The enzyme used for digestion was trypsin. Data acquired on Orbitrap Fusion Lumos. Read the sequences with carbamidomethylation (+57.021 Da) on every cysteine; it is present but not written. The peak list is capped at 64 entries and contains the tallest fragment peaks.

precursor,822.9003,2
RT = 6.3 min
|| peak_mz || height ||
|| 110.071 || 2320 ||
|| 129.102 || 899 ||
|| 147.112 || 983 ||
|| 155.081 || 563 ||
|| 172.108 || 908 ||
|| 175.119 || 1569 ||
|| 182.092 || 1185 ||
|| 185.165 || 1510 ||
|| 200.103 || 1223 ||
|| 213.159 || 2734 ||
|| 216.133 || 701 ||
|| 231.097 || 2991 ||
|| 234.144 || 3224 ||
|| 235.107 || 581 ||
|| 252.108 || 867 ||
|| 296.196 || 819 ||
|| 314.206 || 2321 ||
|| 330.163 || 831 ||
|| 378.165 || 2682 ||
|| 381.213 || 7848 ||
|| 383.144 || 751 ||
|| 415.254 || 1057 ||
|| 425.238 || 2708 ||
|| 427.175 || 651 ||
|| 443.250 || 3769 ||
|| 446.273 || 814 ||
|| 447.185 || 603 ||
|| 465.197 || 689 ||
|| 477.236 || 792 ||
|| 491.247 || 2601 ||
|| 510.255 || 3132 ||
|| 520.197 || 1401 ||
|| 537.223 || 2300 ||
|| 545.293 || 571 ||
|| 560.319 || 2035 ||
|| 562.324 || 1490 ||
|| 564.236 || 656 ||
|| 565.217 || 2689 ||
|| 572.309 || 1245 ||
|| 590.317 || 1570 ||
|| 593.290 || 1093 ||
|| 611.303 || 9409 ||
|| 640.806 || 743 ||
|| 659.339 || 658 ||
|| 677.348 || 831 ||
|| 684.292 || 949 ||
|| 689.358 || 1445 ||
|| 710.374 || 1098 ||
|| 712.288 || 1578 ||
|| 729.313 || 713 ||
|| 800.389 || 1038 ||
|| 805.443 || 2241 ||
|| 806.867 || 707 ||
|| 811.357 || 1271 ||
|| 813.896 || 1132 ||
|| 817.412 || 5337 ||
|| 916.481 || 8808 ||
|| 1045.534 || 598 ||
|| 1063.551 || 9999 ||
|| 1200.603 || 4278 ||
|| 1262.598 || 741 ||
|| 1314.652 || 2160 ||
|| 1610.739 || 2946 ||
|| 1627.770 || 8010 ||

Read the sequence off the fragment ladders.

The precursor ion at m/z 822.9003 carries charge 2+, so its neutral mass is 1643.786 Da.

We read the y series from the C-terminus, starting from water plus a proton (19.018):
y1 175.119: +156.101 = R
y 446.273: +271.154 = an unresolved gap
y 560.319: +114.046 = N
y 689.358: +129.039 = E
y 817.412: +128.054 = Q
y 916.481: +99.069 = V
y 1063.551: +147.070 = F
y 1200.603: +137.052 = H
y 1314.652: +114.049 = N
Final y -> MH+: 330.14 = an unresolved gap

For the b series, read from the N-terminus and start from a proton (1.007):
b2 200.103: +199.096 = a mass that would fit A + Q
b 729.313: +529.210 = an unresolved gap

The complement of y 1314.652 lies 131.05 from b 200.103: M

So far the sequence reads <199.096>MNHFVQEN<271.154>R, with masses in place of the unread parts.

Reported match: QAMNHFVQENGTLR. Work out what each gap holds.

199.096 Da is QA, whose residues add up to 199.096.
271.154 Da is GTL, whose residues add up to 271.153.
Total: 1643.784 Da calculated, 1643.786 Da from the precursor.

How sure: near certain
Assignments:
y1+	175.119
y4+	446.273
y5+	560.319
y6+	689.358
y7+	817.412
y8+	916.481
y9+	1063.551
y10+	1200.603
y11+	1314.652
b2+	200.103
b6+	729.313
y7-NH3+	800.389
y9-H2O+	1045.534
b2-H2O+	182.092
b4-H2O+	427.175
b5-H2O+	564.236
b5-NH3+	565.217
b6-NH3+	712.288
b7-NH3+	811.357
a2+	172.108
precursor-H2O++	813.896
H immonium	110.071